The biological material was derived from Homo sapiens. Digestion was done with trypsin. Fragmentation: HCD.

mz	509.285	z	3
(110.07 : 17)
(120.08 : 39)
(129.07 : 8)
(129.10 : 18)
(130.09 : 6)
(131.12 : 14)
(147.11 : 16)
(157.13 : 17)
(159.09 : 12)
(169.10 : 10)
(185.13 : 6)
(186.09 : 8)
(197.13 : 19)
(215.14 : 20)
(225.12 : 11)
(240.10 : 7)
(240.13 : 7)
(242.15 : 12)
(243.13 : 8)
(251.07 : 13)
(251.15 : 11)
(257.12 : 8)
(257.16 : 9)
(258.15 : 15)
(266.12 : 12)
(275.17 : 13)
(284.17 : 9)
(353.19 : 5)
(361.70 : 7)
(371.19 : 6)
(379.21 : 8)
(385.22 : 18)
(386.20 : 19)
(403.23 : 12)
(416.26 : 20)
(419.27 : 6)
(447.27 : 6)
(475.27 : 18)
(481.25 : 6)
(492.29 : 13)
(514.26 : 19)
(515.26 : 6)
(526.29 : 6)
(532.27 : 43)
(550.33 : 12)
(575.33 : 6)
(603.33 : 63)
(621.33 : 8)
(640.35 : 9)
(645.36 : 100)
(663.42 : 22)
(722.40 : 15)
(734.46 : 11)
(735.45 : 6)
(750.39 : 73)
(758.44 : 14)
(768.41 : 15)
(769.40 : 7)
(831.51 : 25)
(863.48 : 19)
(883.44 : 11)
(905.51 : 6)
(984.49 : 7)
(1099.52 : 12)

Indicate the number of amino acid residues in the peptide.
The peptide has 12 residues.

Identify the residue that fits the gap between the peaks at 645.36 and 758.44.
Between the peaks lies a gap of 113.08, matching leucine or isoleucine (L/I), for which the residue mass is 113.08.

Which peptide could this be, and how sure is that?
EIIHQFILEQQK, confident, 99%

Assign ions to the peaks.
imm H	110.07
imm F	120.08
y1-H2O	129.10
y1-NH3	130.09
y1	147.11
a2	215.14
b2-H2O	225.12
b2	243.13
IH internal	251.15
QQ internal	257.12
y2-H2O	257.16
y2-NH3	258.15
HQ internal	266.12
y2	275.17
LEQ internal	371.19
IHQ internal	379.21
y3-NH3	386.20
y3	403.23
b4-H2O	475.27
IIHQ internal	492.29
y4-H2O	514.26
y4	532.27
b5-H2O	603.33
b5	621.33
y5	645.36
b6-H2O	750.39
y6	758.44
b6	768.41
b7-H2O	863.48
y7	905.51

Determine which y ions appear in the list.
y1, y2, y3, y4, y5, y6 and y7.

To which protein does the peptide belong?
Serine/threonine-protein kinase NLK (NLK, Q9UBE8), residues 479 to 490.